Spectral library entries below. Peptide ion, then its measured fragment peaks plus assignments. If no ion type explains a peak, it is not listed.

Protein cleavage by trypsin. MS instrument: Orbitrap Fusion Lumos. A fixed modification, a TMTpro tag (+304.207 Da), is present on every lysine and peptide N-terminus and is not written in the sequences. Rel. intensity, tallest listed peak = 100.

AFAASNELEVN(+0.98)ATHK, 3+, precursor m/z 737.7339
110.071 16 H immonium
202.082 10 SN internal
243.134 6 EL internal
244.092 15 NE internal
294.693 55 y2++
305.214 18 tag ion
331.124 10 SNE internal
345.216 15 y3++
376.251 34 b1
380.735 19 y4++
438.247 10 y5++
451.319 100 y1
487.784 12 y6++
523.320 33 b2
576.348 6 b3-H2O
588.378 86 y2
594.357 51 b3
665.392 69 b4
689.426 35 y3
734.416 18 b5-H2O
752.425 38 b5
760.461 38 y4
866.466 30 b6
872.426 6 b14-NH3++
875.489 46 y5
974.558 27 y6
995.511 80 b7
1085.586 7 y7-H2O
1103.597 25 y7
1108.595 17 b8
1216.687 15 y8
1237.642 23 b9
1336.703 7 b10
Confidence: 0.99